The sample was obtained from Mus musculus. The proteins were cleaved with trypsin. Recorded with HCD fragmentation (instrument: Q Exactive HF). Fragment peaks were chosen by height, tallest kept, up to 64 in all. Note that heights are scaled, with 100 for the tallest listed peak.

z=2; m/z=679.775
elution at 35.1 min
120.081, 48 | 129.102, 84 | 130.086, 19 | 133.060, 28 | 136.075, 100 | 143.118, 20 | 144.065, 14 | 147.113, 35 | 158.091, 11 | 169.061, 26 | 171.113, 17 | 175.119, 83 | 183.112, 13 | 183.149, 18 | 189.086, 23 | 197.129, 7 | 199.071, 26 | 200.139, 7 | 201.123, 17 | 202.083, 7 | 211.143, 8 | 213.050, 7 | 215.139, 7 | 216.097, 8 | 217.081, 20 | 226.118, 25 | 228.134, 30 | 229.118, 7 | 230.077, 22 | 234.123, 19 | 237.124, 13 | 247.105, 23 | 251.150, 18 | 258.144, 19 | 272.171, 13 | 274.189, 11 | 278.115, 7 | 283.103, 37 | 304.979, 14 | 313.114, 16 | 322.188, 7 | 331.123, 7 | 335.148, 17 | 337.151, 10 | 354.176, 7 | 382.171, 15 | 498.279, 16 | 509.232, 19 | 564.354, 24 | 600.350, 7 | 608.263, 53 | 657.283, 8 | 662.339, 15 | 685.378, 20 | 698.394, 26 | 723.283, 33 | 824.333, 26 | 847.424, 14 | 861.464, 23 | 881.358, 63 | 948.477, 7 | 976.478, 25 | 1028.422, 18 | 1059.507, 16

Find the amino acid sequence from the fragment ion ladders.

The neutral mass of the precursor (m/z 679.775, 2+) is 1357.535 Da.

y ions: C-terminus first, starting mass water plus a proton (19.018):
y1 175.119: +156.101 = R
y2 335.148: +160.029 = C(+57.02)
y4 608.263: +273.115 = a gap (could be C(+57.02) + L/I, or S + W, in either order)
y5 723.283: +115.020 = tentatively D
y6 824.333: +101.050 = T
y7 881.358: +57.025 = G
y8 1028.422: +147.064 = F
MH+ - last y ion: 330.12 = an unread stretch

b ladder, starting at 1.007 for a proton, read from the N-terminus:
b2 217.081: +216.074 = a gap (could be D + T, or E + S, in either order)
b3 331.123: +114.042 = N

These steps get as far as <216.074>NFGT<115.020><273.115>C[Carbamidomethyl]R, leaving the gaps open.

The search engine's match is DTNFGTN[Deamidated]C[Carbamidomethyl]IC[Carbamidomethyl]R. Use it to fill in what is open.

216.074: DT, 216.075 by calculation
115.020: N[Deamidated], 115.027 by calculation
273.115: C[Carbamidomethyl]I, 273.115 by calculation
Calculated mass 1357.539 Da; observed 1357.535 Da.

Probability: 99%
Explained peaks: 175.119 (y1+), 335.148 (y2+), 608.263 (y4+), 723.283 (y5+), 824.333 (y6+), 881.358 (y7+), 1028.422 (y8+), 217.081 (b2+), 331.123 (b3+), 158.091 (y1-NH3+), 199.071 (b2-H2O+), 313.114 (b3-H2O+), 189.086 (a2+), 120.081 (immonium F)